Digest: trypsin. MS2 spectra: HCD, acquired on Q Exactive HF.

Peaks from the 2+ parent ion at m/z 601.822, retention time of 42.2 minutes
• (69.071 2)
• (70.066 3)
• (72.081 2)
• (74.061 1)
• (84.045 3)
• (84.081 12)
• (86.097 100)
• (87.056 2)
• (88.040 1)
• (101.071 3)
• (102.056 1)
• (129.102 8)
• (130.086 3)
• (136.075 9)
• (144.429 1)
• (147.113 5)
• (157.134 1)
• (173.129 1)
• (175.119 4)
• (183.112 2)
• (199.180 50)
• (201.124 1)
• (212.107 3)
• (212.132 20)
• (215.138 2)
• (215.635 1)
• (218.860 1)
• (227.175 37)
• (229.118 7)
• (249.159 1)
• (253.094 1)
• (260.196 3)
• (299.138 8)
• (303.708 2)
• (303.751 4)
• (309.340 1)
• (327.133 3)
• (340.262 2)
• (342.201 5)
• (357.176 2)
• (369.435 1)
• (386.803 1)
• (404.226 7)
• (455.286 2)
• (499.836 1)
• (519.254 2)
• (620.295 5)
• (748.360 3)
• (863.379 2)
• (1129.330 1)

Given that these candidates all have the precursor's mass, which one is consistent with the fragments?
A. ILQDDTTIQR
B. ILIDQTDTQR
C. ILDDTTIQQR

Chosen: B (ILIDQTDTQR).

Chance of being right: 0.99
Fragment assignments: 74.061 = imm. T, 84.045 = imm. Q-NH3, 86.097 = imm. L/I, 88.040 = imm. D, 101.071 = imm. Q, 175.119 = y1, 199.180 = a2, 201.124 = internal ID-CO, 227.175 = b2, 229.118 = internal ID, 340.262 = b3, 342.201 = internal LID, 357.176 = internal IDQ, 404.226 = y3, 455.286 = b4, 519.254 = y4, 620.295 = y5, 748.360 = y6, 863.379 = y7